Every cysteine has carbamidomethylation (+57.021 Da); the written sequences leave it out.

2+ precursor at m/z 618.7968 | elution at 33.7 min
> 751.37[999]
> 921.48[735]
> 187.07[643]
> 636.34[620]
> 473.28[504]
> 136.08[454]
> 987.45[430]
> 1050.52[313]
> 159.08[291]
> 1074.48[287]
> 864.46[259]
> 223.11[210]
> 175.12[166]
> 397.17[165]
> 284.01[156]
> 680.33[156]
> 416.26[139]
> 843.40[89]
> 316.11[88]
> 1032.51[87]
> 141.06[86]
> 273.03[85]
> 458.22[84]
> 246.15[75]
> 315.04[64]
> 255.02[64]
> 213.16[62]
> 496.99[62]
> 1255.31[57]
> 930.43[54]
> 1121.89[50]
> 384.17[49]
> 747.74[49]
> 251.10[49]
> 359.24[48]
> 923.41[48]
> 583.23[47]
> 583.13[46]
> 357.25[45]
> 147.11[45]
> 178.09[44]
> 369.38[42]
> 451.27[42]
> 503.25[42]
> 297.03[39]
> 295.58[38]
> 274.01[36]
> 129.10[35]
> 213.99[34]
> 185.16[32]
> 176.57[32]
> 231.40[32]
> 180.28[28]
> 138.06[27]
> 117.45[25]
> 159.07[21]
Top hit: GEEGLDYGGIAR
How sure: moderate
Lower-ranked matches: GEEGLDYGGLAR (very weak)
The I/L forms fit the peaks equally well.
Precursor neutral mass: 1235.579 Da
Ion assignments (top candidate): 175.12 y1, 246.15 y2, 359.24 y3, 416.26 y4, 473.28 y5, 636.34 y6, 751.37 y7, 864.46 y8, 921.48 y9, 1050.52 y10, 187.07 b2, 316.11 b3, 1032.51 y10-H2O, 583.23 b6-H2O, 159.08 a2, 136.08 Imm-Y

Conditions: This sample is of Homo sapiens origin. Digestion protease: trypsin. The peptide ions were fragmented by HCD.